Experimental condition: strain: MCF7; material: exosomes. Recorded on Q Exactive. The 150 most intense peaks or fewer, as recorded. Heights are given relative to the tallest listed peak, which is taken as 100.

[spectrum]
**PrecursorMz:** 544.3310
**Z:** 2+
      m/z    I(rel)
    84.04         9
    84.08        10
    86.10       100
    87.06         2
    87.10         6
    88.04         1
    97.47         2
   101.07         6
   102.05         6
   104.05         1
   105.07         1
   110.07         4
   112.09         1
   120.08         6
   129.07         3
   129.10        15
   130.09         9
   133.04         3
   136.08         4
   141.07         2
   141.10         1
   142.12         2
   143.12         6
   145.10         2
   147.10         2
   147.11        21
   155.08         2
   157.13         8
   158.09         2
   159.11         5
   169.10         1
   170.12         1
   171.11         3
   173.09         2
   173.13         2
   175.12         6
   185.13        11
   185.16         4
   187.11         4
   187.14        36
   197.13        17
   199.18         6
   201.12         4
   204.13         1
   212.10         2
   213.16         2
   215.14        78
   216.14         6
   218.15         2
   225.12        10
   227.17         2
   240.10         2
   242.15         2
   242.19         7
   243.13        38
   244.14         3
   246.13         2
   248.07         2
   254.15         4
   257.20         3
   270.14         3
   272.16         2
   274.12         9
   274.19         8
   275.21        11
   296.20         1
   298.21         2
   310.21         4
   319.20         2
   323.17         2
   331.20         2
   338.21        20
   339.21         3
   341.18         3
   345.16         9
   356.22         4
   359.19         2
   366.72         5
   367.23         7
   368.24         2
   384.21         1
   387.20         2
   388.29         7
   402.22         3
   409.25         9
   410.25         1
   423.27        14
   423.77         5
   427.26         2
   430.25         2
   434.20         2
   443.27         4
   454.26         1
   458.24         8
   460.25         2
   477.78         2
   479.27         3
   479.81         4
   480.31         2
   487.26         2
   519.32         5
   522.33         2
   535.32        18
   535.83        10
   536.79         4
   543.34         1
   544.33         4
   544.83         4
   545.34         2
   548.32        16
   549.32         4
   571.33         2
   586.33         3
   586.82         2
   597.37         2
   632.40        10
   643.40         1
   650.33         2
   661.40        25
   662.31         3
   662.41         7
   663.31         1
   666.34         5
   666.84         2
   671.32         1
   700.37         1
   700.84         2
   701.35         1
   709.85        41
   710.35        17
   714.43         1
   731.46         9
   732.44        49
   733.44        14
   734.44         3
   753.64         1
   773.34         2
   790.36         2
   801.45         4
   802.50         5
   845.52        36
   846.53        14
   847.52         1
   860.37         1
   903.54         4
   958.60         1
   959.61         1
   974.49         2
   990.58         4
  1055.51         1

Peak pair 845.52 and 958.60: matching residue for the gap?
Subtraction gives 113.08, which matches the residue mass of leucine or isoleucine (L/I) (113.08).

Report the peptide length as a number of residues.
9 residues in total.

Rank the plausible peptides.
ELLALC[Carbamidomethyl]LKK
Assignment confidence: confident
Close rivals: none close

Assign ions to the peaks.
84.04	E-H2O immonium
84.08	K-NH3 immonium
86.10	L/I immonium
87.10	L/I immonium isotope
102.05	a1
129.10	y1-H2O
130.09	y1-NH3
133.04	C(cam) immonium
147.11	y1
157.13	LA-CO internal
185.13	LA internal
199.18	LL-CO internal
215.14	a2
216.14	a2 isotope
225.12	b2-H2O
227.17	LL internal
242.19	LK internal
243.13	b2
244.14	b2 isotope
246.13	LC[Carbamidomethyl]-CO internal
257.20	y2-H2O
274.12	LC[Carbamidomethyl] internal
275.21	y2
298.21	LLA internal
331.20	y5^2+
338.21	b3-H2O
339.21	b3-H2O isotope
345.16	ALC[Carbamidomethyl] internal
356.22	b3
366.72	y6^2+
387.20	LC[Carbamidomethyl]L internal
388.29	y3
402.22	C[Carbamidomethyl]LK internal
409.25	b4-H2O
410.25	b4-H2O isotope
423.27	y7^2+
423.77	y7^2+ isotope
427.26	b4
458.24	LALC[Carbamidomethyl] internal
479.81	y8^2+
480.31	y8^2+ isotope
522.33	b5-H2O
535.32	precursor-H2O^2+
535.83	precursor-H2O^2+ isotope
544.33	precursor^2+
544.83	precursor^2+ isotope
545.34	precursor^2+ 2nd isotope
548.32	y4
549.32	y4 isotope
661.40	y5
662.41	y5 isotope
700.37	b6
732.44	y6
733.44	y6 isotope
734.44	y6 2nd isotope
845.52	y7
846.53	y7 isotope
847.52	y7 2nd isotope
958.60	y8
959.61	y8 isotope

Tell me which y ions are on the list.
y1, y2, y3, y4, y5, y6, y7 and y8.

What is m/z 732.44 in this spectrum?
The peak at m/z 732.44 belongs to y6, i.e. the last 6 residues (ALCLKK), charge 1+.

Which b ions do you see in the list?
b2, b3, b4 and b6.

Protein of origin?
60S ribosomal export protein NMD3 (NMD3, Q96D46), residues 77 to 85.